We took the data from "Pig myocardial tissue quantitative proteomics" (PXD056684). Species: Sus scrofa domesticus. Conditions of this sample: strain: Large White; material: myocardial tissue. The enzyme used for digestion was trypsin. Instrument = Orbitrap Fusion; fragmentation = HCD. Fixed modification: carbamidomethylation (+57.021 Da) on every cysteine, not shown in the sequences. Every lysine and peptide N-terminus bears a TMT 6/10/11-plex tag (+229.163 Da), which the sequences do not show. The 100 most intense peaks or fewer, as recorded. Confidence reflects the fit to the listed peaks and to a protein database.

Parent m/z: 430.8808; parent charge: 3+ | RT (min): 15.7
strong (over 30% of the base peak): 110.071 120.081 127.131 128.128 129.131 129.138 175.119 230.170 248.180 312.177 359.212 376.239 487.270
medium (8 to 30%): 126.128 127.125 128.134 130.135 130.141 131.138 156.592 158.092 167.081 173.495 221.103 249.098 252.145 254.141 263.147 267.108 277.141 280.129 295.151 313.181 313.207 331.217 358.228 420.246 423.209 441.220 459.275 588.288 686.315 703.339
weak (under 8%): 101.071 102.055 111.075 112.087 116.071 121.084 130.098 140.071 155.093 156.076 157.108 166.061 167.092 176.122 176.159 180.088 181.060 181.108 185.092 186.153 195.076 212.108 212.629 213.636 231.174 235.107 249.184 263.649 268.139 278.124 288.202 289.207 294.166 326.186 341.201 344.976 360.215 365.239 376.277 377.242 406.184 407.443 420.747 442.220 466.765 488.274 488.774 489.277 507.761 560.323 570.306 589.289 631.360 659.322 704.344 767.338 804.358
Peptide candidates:
1. EQTDFEHR: 0.99
Mass error: +0.2 ppm
Intensity explained: 72%
Observed mass: 1289.621 Da
Order not shown by the fragments: T3-D4
Ion assignments: 175.12 is y1; 312.18 is y2; 156.59 is y2++; 441.22 is y3; 588.29 is y4; 804.36 is y6; 359.21 is b1; 487.27 is b2; 703.34 is b4; 157.11 is y1-H2O; 158.09 is y1-NH3; 294.17 is y2-H2O; 295.15 is y2-NH3; 423.21 is y3-H2O; 212.11 is y3-H2O++; 570.31 is b3-H2O; 686.32 is b4-NH3; 331.22 is a1; 459.28 is a2; 560.32 is a3; 249.10 is internal EH-H2O; 267.11 is internal EH; 101.07 is immonium Q; 102.06 is immonium E; 110.07 is immonium H; 112.09 is immonium R-NH3; 120.08 is immonium F; 230.17 is whole tag; 126.13 is tag reporter; 127.13 is tag reporter; 127.13 is tag reporter; 128.13 is tag reporter; 128.13 is tag reporter; 129.13 is tag reporter; 129.14 is tag reporter; 130.14 is tag reporter; 130.14 is tag reporter; 131.14 is tag reporter; 111.08 is immonium H isotope; 121.08 is immonium F isotope; 176.12 is y1 isotope; 231.17 is whole tag isotope; 313.18 is y2 isotope; 360.22 is b1 isotope; 442.22 is y3 isotope; 488.27 is b2 isotope; 489.28 is b2 2nd isotope; 589.29 is y4 isotope; 704.34 is b4 isotope